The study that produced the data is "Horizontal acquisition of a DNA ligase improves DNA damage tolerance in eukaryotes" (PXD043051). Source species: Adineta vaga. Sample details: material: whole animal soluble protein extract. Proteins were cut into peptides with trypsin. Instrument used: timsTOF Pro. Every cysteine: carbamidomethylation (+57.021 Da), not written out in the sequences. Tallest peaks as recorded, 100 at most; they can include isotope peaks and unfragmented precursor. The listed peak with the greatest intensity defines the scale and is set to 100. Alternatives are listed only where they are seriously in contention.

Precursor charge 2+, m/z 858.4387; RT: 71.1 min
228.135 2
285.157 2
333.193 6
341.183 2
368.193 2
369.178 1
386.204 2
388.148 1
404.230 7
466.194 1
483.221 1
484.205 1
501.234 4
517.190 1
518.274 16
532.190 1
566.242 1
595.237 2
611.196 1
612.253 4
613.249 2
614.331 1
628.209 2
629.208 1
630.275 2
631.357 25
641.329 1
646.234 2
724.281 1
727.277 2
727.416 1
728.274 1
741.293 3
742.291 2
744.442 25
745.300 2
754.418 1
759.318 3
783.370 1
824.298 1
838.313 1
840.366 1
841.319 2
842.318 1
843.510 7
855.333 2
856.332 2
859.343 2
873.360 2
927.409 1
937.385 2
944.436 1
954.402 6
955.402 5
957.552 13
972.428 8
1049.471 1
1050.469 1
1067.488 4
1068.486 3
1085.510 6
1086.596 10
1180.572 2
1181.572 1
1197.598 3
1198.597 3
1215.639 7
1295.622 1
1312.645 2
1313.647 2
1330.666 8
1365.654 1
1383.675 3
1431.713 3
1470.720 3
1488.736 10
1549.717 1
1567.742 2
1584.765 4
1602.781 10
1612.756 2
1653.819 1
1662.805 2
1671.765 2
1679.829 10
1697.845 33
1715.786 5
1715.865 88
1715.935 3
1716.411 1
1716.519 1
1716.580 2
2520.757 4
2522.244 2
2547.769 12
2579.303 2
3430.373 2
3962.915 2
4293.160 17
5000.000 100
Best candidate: LNGTDEENVILNAWK [very high, 99%]
Mods: none | Chemical formula: C75H118N20O26 | Precursor mass error: +6.0 ppm | Bond coverage: 13 of 14 | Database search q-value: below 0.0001 | Measured neutral mass: 1714.863 Da | Order not fixed by the main ion series: W14-K15
Peak identities:
228.14 b2
285.16 b3
333.19 y2
368.19 b4-H2O
369.18 b4-NH3
386.20 b4
388.15 internal-NGTD
404.23 y3
483.22 b5-H2O
484.21 b5-NH3
501.23 b5
518.27 y4
613.25 b6-NH3
614.33 y5-NH3
630.28 b6
631.36 y5
727.42 y6-NH3
744.44 y6
759.32 b7
843.51 y7
873.36 b8
944.44 a9
957.55 y8
972.43 b9
1085.51 b10
1086.60 y9
1198.60 b11
1215.64 y10
1295.62 b12-NH3
1312.65 b12
1313.65 b12 M+1
1330.67 y11
1383.68 b13
1431.71 y12
1470.72 y13-H2O
1488.74 y13
1584.77 y14-H2O
1602.78 y14
1715.87 p